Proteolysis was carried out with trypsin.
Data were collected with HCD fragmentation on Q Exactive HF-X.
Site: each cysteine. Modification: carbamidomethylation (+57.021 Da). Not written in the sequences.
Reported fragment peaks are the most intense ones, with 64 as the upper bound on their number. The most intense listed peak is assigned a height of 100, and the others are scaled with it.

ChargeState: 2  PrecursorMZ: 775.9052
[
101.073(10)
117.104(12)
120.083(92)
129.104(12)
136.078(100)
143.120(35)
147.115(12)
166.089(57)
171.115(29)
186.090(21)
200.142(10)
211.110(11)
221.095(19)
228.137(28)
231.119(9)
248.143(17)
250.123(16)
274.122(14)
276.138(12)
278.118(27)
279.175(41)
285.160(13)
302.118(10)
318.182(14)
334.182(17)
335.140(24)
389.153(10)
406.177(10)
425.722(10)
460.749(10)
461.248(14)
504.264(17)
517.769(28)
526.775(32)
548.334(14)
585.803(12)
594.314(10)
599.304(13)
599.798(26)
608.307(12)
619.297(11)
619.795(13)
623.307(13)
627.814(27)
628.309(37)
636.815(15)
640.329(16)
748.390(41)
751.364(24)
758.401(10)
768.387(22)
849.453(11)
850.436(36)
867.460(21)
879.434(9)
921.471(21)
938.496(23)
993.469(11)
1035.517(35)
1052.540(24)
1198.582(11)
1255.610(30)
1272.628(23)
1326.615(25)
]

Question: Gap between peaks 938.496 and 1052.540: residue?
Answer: Here the gap is 114.044, a match for asparagine (N) with its residue mass of 114.043.

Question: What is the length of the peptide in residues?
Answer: Length: 13 residues.

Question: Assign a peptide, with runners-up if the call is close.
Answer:
- QFLNHQVANYGLF - 0.99

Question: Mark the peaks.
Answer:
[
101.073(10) a1
117.104(12) ?
120.083(92) immonium F
129.104(12) ?
136.078(100) immonium Y
143.120(35) internal-VA-CO
147.115(12) ?
166.089(57) y1
171.115(29) internal-VA
186.090(21) internal-AN
200.142(10) internal-LN-CO
211.110(11) ?
221.095(19) internal-YG
228.137(28) internal-LN
231.119(9) ?
248.143(17) a2
250.123(16) internal-NY-CO
274.122(14) ?
276.138(12) b2
278.118(27) internal-NY
279.175(41) y2
285.160(13) internal-VAN
302.118(10) ?
318.182(14) ?
334.182(17) internal-YGL
335.140(24) internal-NYG
389.153(10) ?
406.177(10) internal-ANYG
425.722(10) b7-NH3++
460.749(10) b8-H2O++
461.248(14) ?
504.264(17) ?
517.769(28) b9-H2O++
526.775(32) b9++
548.334(14) ?
585.803(12) ?
594.314(10) ?
599.304(13) b10-H2O++
599.798(26) b10-NH3++
608.307(12) b10++
619.297(11) ?
619.795(13) ?
623.307(13) b5-NH3
627.814(27) b11-H2O++
628.309(37) b11-NH3++
636.815(15) b11++
640.329(16) b5
748.390(41) ?
751.364(24) b6-NH3
758.401(10) ?
768.387(22) b6
849.453(11) b7-H2O
850.436(36) b7-NH3
867.460(21) b7
879.434(9) ?
921.471(21) b8-NH3
938.496(23) b8
993.469(11) ?
1035.517(35) b9-NH3
1052.540(24) b9
1198.582(11) b10-NH3
1255.610(30) b11-NH3
1272.628(23) b11
1326.615(25) ?
]